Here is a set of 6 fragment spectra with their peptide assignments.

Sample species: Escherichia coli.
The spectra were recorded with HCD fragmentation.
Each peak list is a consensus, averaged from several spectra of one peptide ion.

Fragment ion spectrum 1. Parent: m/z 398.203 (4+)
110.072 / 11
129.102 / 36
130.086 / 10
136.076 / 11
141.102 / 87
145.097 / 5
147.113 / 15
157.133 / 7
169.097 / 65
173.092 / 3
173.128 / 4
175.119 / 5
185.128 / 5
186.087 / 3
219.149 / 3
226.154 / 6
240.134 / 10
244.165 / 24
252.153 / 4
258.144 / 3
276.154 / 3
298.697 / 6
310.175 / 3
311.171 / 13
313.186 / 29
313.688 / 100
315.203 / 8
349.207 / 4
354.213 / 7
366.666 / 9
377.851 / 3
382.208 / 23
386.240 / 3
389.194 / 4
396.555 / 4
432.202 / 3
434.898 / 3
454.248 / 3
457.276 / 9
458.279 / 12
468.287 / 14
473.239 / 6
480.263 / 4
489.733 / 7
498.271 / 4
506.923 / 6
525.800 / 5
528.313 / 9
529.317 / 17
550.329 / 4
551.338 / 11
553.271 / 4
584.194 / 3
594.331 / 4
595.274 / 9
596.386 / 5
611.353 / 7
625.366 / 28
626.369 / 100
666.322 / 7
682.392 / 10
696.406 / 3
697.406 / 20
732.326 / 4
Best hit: ATDDHN[+0.9840]KRVELYK
Conf.: fairly confident
Peak identities:
y1-H2O	129.10
y1	147.11
y7(2+)	468.29
imm. Y	136.08
imm. H	110.07
y1-NH3	130.09
y12(3+)	506.92
y11(3+)	473.24
y8(2+)	525.80
a2	145.10
y9(2+)	594.33
y9(3+)	396.56
y2	310.18
b2	173.09
y10(3+)	434.90

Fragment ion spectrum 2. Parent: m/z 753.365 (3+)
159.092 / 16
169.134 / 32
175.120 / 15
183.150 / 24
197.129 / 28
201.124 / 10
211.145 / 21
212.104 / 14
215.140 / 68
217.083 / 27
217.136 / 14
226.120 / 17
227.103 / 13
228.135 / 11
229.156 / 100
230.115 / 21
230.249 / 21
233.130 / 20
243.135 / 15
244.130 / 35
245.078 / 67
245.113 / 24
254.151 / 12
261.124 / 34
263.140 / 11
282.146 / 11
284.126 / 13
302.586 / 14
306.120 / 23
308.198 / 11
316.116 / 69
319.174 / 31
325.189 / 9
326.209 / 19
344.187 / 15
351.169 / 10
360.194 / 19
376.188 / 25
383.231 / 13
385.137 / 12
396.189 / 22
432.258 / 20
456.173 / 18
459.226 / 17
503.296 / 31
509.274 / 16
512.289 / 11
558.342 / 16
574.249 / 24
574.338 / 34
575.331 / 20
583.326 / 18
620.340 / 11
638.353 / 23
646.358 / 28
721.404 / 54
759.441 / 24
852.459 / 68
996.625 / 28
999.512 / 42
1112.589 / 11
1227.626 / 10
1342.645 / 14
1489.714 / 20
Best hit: DEAVSAPVFDDLFMFAALGSR
Conf.: confident
Peak identities:
b3	316.12
b2	245.08
y7	721.40
y9	999.51
y6	574.34
y3	319.17
y5	503.30
a2	217.08
internal DLF	376.19
internal PVFDD	574.25
y13	1489.71
y4	432.26
internal PVFD	459.23
y1	175.12
y12	1342.65
y10	1112.59
y11	1227.63

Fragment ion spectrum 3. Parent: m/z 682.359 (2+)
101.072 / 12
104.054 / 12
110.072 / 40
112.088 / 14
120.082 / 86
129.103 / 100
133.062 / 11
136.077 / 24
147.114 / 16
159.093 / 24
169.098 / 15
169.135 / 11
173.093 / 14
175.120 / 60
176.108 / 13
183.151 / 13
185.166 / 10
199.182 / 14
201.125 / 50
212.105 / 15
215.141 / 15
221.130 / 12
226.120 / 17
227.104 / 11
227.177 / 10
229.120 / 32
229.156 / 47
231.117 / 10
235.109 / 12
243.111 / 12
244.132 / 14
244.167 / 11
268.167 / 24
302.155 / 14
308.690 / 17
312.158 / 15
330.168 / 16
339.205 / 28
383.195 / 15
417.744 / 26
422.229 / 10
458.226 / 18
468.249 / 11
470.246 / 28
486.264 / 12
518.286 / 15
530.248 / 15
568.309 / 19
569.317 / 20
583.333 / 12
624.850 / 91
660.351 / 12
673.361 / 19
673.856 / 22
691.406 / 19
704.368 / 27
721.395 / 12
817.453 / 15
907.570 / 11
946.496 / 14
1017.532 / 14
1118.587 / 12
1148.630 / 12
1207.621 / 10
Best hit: DLTAEIWFGRR
Conf.: confident
Peak identities:
y10(2+)	624.85
imm. F	120.08
y1	175.12
a2	201.13
b2	229.12
y5-NH3	704.37
y6(2+)	417.74
imm. W	159.09
precursor-NH3(2+)	673.86
precursor-H2O(2+)	673.36
y9(2+)	568.31
b3	330.17
y6-NH3	817.45
b3-H2O	312.16
y4-NH3	518.29
internal LT	215.14
b4-H2O	383.20
b5	530.25
y7-NH3	946.50
imm. R-NH3	112.09
y8-NH3	1017.53
internal TA	173.09
y5	721.40
y9-NH3	1118.59

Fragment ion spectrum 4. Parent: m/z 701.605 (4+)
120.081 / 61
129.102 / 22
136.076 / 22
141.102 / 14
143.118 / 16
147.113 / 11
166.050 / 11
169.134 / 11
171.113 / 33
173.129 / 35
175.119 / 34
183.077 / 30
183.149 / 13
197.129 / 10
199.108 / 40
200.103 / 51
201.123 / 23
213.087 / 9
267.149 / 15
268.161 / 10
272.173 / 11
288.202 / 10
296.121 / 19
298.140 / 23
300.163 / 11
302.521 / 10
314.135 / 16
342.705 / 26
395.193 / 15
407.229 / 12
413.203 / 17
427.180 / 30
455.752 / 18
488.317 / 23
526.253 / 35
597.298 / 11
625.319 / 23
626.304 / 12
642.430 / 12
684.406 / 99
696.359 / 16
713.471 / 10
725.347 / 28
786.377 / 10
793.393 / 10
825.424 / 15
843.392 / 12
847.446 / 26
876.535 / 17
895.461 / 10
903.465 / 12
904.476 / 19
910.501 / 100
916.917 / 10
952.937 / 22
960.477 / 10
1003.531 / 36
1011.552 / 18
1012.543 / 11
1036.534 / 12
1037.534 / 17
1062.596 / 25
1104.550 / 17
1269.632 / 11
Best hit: AQPEAEVVAQPESVVEETPEPVAIER
Conf.: fairly confident
Peak identities:
y8	910.50
y6	684.41
b2	200.10
internal PEAEV	526.25
y1	175.12
b2-NH3	183.08
internal PEAE	427.18
b7	725.35
y6(2+)	342.71
internal PEA	298.14
internal PEAEVV	625.32
internal PES-H2O	296.12
y9	1011.55
y8(2+)	455.75
internal PESV	413.20
internal PES	314.14
y11-H2O(2+)	626.30
y7(2+)	407.23
y11	1269.63
y9+i	1012.54
internal PVA	268.16
b9	895.46

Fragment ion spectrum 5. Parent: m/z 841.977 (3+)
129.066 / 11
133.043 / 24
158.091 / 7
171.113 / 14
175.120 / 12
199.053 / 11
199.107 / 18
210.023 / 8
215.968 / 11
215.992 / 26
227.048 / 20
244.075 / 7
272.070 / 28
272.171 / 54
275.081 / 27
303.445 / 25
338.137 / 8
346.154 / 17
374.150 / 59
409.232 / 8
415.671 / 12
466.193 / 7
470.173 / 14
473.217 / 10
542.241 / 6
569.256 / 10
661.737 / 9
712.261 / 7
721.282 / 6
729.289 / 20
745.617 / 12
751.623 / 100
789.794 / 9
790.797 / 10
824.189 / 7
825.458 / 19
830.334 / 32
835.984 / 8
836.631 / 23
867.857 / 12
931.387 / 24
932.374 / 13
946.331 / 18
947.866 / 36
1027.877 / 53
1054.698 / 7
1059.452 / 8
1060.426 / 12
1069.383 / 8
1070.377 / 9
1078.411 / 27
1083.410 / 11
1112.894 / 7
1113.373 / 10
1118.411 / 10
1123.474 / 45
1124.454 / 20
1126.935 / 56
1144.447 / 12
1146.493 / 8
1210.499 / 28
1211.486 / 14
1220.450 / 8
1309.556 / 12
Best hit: C[+39.9949]QPTC[+57.0215]C[+57.0215]RPTC[+57.0215]C[+57.0215]ETTC[+57.0215]C[+57.0215]HPR
Conf.: confident
Peak identities:
y17(3+)	751.62
y17(2+)	1126.94
y2	272.17
y15(2+)	1027.88
y14(2+)	947.87
y6	830.33
b2	272.07
y16(2+)	1078.41
imm. C(cam)	133.04
y7	931.39
y5	729.29
b7	946.33
internal PT	199.11
b4	470.17
internal PT-CO	171.11
y7+i	932.37
b9	1144.45
y6(2+)	415.67
y13(2+)	867.86
y1	175.12
y8	1060.43
y4	569.26
y12(2+)	789.79
y9	1220.45
y3	409.23
precursor-H2O(3+)	835.98
y16-H2O(2+)	1069.38
a2	244.08
y1-NH3	158.09
y5-NH3	712.26
y7(2+)	466.19

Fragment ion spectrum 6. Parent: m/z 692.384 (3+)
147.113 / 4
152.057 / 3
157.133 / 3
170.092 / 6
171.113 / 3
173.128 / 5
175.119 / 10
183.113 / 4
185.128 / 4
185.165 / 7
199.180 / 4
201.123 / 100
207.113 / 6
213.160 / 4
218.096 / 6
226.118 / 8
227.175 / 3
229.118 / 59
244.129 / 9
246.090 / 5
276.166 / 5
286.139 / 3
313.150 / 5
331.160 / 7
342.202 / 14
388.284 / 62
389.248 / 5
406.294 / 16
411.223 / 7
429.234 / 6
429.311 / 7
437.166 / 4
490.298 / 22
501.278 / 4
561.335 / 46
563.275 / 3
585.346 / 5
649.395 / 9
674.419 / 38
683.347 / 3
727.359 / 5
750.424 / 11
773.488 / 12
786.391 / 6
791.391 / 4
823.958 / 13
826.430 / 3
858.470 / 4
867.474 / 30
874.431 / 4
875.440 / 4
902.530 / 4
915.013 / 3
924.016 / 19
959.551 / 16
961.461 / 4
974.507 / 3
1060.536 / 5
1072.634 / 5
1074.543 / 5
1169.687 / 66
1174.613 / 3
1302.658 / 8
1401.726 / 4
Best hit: DILSFSDKPLGEVIATLTR
Conf.: confident
Peak identities:
a2	201.12
y11	1169.69
b2	229.12
y5	561.34
y6	674.42
y16(2+)	867.47
y4	490.30
y17(2+)	924.02
y9	959.55
b3	342.20
y15(2+)	823.96
y7	773.49
y14(2+)	750.42
y1	175.12
internal DK	244.13
y12(2+)	649.40
b12	1302.66
internal VI-CO	185.17
b4-H2O	411.22
internal SDK	331.16
b4	429.23
y10	1072.63
y2	276.17
internal SDK-H2O	313.15
y3	389.25
y11(2+)	585.35
internal IL-CO	199.18
y16-H2O(2+)	858.47
internal SFSD	437.17
b13	1401.73
internal IA	185.13
y8	902.53
internal VI	213.16
internal IA-CO	157.13
internal GEV	286.14
y17-H2O(2+)	915.01
internal IL	227.18
internal LG	171.11